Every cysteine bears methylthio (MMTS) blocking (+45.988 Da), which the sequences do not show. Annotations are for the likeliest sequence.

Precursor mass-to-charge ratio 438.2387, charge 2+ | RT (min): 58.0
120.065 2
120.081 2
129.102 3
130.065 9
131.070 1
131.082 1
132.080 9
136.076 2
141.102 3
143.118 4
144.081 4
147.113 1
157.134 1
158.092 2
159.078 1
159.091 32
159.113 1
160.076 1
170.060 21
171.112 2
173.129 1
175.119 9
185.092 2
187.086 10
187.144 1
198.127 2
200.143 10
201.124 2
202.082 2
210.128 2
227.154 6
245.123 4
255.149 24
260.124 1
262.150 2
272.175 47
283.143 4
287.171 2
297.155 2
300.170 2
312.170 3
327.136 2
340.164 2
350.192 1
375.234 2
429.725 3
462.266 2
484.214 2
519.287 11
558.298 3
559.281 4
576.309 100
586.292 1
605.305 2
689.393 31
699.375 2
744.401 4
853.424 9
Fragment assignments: y1 +R 175.12 | y2 +S 262.15 | y3 +L 375.23 | y4 +S 462.27 | y5 +G 519.29 | y6 +G 576.31 | y7 +I 689.39 | b2 +WI 300.17 | y1-NH3 158.09 | y2-NH3 245.12 | y6-H2O 558.30 | y6-NH3 559.28 | a2 272.18 | p-NH3^2 429.73 | internal IG-CO 143.12 | internal IG 171.11 | internal SL-CO 173.13 | internal SL 201.12 | internal GGS 202.08 | imm. W 159.09
Match: WIGGSLSR
Confidence in the match: confident
Not ruled out: n/a
Theoretical neutral mass: 874.4661 Da; Precursor error: -3.7 ppm; Backbone bonds with an ion: 7 of 7; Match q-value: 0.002; Protein's organism: Marchantia polymorpha; Measured neutral mass: 874.463 Da; Termini: one end was not made by the enzyme

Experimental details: Origin (species): Marchantia polymorpha. Proteolysis was carried out with trypsin. Peptides were fragmented with HCD and the spectra were recorded on Orbitrap Exploris 480.